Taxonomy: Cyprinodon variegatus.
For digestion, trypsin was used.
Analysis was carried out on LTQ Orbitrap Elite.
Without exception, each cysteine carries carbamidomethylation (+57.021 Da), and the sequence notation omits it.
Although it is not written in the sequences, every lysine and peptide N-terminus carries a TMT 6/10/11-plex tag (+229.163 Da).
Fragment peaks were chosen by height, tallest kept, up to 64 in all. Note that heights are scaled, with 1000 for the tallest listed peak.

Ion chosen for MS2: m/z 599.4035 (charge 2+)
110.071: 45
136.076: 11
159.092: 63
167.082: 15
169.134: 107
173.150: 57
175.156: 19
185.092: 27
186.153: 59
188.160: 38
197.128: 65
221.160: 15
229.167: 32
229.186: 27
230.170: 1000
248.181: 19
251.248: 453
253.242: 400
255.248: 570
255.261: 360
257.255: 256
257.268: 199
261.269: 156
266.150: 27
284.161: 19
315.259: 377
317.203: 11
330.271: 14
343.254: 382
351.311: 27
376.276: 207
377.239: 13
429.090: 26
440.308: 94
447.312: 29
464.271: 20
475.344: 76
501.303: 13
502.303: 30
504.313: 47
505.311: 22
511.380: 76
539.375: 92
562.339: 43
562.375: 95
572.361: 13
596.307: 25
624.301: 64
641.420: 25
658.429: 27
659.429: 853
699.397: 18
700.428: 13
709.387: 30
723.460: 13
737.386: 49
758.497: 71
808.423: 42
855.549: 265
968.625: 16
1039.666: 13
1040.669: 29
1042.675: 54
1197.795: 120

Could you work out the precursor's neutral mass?
Computed: 1196.792 Da. Method: (m/z − 1.00728) × 2.

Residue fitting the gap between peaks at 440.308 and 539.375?
The gap is 99.067, which matches valine (V), residue mass 99.068.

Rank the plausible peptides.
LPVPSVK, high

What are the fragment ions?
230.170 tag ion, 659.429 y4, 343.254 b1, 315.259 a1, 855.549 y6, 376.276 y1, 1197.795 precursor, 562.375 y3, 440.308 b2, 539.375 b3, 511.380 a3, 475.344 y2, 758.497 y5, 266.150 VPS-H2O internal, 641.420 y4-H2O, 284.161 VPS internal, 723.460 b5

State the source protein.
carnitine O-palmitoyltransferase (A0A3Q2D2D2), residues 175 to 181.

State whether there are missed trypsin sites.
No.

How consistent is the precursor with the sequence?
Referenced to the computed m/z of 599.4022, the error is +2.2 ppm.

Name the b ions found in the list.
b1, b2, b3 and b5.